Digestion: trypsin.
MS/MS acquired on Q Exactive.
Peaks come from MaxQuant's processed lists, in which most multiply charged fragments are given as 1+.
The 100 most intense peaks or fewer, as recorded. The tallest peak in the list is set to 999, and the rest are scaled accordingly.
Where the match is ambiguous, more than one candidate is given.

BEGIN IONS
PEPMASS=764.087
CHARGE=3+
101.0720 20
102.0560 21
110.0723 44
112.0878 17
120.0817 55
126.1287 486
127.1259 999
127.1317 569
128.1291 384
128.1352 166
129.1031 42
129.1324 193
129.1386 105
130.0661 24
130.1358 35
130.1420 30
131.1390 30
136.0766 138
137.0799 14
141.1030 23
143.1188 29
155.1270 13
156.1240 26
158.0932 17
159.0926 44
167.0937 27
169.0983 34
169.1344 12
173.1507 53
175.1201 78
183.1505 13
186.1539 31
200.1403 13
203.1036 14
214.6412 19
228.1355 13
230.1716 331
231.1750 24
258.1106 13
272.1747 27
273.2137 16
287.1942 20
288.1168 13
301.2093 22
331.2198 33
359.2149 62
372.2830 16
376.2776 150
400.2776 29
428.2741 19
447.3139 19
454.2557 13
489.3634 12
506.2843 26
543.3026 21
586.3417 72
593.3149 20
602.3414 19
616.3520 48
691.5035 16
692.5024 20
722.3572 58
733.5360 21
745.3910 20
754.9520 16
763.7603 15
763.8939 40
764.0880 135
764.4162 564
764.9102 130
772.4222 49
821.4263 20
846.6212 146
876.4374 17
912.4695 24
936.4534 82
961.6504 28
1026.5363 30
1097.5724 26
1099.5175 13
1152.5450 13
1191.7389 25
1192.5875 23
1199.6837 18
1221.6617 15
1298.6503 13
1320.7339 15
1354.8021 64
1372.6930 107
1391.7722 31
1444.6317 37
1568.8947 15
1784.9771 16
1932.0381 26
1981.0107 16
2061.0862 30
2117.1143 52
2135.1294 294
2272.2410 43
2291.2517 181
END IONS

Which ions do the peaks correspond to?
reporter ion at 127.1259 | reporter ion at 127.1317 | reporter ion at 126.1287 | reporter ion at 128.1291 | tag ion at 230.1716 | reporter ion at 129.1324 | reporter ion at 128.1352 | y1 at 376.2776 | y3 at 846.6212 | immonium Y at 136.0766 | prec 3+ at 764.0880 | reporter ion at 129.1386 | b6 at 936.4534 | y7 at 1354.8021 | b1 at 359.2149 | b4 at 722.3572 | immonium F at 120.0817 | b10 at 1444.6317 | reporter ion at 130.1358 | a1 at 331.2198 | reporter ion at 131.1390 | reporter ion at 130.1420 | y4 at 961.6504 | y12 at 1932.0381 | b2 at 506.2843 | y6 at 1191.7389 | tag ion isotope at 231.1750 | y2 at 733.5360 | immonium E at 102.0560 | b3 at 593.3149 | b5 at 821.4263 | y11 at 1784.9771 | y9 at 1568.8947 | immonium Y isotope at 137.0799 | b7 at 1099.5175

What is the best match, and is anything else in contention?
(+229.16)-EFSEVDYTEDLK(+229.16)K(+229.16) (prob. 99%)